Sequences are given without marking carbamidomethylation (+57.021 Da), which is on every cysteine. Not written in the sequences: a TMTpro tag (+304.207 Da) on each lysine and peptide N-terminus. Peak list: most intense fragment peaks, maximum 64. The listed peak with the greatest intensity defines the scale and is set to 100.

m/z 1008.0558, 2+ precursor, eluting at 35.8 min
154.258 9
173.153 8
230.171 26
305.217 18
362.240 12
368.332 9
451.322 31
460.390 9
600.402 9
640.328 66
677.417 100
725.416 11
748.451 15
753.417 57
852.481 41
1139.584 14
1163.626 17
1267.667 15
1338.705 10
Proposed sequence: GYDLVTGEQAPEK
Certainty: 0.99
Modified residues: only the fixed ones | Monoisotopic mass: 2014.0868 Da | Backbone bonds with an ion: 8 of 12 | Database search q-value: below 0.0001 | Residues whose order the peaks leave open: Y2-D3, T6-E8, P11-E12
Peak assignments: 305.217 whole tag, 362.240 b1+, 451.322 y1+, 640.328 b3+, 677.417 y3+, 725.416 a4+, 748.451 y4+, 753.417 b4+, 852.481 b5+, 1139.584 b8+, 1163.626 y8+, 1267.667 b9+, 1338.705 b10+

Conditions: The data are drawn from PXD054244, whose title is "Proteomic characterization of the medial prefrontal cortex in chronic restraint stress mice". The sample material stems from Mus musculus. The sample: material: medial prefrontal cortex. Digest: trypsin. These spectra were measured on Orbitrap Fusion Lumos.